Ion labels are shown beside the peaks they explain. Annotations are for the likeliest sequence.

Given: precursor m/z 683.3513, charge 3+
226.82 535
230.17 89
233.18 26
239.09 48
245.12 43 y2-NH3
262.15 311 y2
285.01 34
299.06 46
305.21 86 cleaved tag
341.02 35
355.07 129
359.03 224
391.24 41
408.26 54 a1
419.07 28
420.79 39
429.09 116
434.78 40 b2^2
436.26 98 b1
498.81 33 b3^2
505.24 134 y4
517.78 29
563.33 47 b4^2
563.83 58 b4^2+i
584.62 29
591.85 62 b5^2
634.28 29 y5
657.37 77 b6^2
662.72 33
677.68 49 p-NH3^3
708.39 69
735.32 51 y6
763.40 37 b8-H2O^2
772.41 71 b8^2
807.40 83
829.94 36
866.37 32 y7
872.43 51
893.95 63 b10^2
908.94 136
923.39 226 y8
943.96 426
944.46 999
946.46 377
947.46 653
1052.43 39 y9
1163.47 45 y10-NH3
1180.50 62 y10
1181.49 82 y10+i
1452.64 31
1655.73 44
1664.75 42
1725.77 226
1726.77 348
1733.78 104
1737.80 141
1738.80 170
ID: (tmtpro)-MK(tmtpro)QEGMTENESR
Estimated probability: 0.99
Monoisotopic mass: 2047.0324 Da

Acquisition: Cleavage enzyme: trypsin. Instrument for these spectra: Orbitrap Fusion Lumos.